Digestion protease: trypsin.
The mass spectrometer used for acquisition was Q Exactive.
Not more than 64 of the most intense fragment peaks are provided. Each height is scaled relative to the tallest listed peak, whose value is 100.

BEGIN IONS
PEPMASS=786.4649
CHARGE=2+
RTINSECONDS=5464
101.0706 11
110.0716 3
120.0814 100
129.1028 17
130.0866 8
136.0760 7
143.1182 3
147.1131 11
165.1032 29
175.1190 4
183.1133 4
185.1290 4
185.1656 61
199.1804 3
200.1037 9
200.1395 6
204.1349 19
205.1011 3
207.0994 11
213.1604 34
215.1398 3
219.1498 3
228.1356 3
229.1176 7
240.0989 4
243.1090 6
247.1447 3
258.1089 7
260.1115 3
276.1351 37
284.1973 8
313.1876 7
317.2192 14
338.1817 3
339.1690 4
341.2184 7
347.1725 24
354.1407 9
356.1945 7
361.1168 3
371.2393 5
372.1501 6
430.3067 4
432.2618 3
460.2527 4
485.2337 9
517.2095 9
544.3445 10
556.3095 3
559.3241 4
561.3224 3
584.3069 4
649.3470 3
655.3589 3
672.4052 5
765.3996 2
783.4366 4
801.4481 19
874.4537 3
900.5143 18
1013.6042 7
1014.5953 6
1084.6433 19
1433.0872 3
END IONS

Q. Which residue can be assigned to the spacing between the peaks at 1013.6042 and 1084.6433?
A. For a gap of 71.0391, the match is alanine (A), with residue mass 71.0371.

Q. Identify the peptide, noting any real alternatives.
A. LVFQALVEQNLLGK (98%)

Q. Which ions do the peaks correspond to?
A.
101.0706,immonium Q
120.0814,immonium F
129.1028,y1-H2O
130.0866,y1-NH3
147.1131,y1
185.1290,int. AL
185.1656,a2
200.1037,int. QA
200.1395,int. NL-CO
204.1349,y2
213.1604,b2
219.1498,int. VF-CO
228.1356,int. NL
229.1176,int. VE
240.0989,int. EQ-H2O
243.1090,int. QN
247.1447,int. VF
258.1089,int. EQ
276.1351,int. FQ
284.1973,int. ALV
313.1876,int. QAL
317.2192,y3
341.2184,int. NLL
347.1725,int. FQA
354.1407,int. EQN-H2O
356.1945,int. QNL
372.1501,int. EQN
430.3067,y4
485.2337,int. EQNL
544.3445,y5
559.3241,b5
672.4052,b6
783.4366,y7-H2O
801.4481,y7
900.5143,b8
1013.6042,y9
1084.6433,y10

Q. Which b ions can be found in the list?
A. b2, b5, b6 and b8.

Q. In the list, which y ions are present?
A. y1, y2, y3, y4, y5, y7, y9 and y10.

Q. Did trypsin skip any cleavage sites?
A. Missed sites: 0.